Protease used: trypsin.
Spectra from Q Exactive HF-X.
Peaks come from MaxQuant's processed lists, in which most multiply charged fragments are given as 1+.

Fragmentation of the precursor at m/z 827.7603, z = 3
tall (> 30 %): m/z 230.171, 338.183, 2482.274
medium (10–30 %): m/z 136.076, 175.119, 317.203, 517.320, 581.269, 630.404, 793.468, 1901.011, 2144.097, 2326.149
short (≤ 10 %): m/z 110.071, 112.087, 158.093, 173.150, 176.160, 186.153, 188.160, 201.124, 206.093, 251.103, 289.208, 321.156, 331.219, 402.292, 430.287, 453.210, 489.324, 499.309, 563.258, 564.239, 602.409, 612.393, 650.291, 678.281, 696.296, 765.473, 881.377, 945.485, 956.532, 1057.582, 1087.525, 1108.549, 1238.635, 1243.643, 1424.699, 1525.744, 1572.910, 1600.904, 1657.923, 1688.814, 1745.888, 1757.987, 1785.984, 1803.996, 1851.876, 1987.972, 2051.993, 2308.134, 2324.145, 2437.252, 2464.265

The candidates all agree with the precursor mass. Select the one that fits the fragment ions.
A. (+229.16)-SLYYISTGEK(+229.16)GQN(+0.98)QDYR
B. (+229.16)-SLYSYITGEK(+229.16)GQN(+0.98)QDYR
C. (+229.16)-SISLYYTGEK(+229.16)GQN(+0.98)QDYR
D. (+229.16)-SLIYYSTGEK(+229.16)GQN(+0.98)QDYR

Option C. The b and y ions that match come to 20 for A, 20 for B, 25 for C and 20 for D.

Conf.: very strong, 99%
Identified fragments:
y2 338.183
tag ion 230.171
y4 581.269
immonium Y 136.076
b1 317.203
y1 175.119
b13 1901.011
b3 517.320
b4 630.404
b5 793.468
b15 2144.097
b2 430.287
y2-NH3 321.156
a2 402.292
y5 696.296
b12 1785.984
b6 956.532
a1 289.208
y1-NH3 158.093
a4 602.409
y8 1238.635
b10 1600.904
y7 881.377
y5-H2O 678.281
b4-H2O 612.393
b11 1657.923
b9 1243.643
a5 765.473
b3-H2O 499.309
y10 1424.699
y11 1525.744
y15 2051.993
a12 1757.987
b7 1057.582
y12 1688.814
immonium R-NH3 112.087
a10 1572.910
y4-NH3 564.239
y13 1851.876
a3 489.324
y3 453.210
y4-H2O 563.258
int. IS 201.124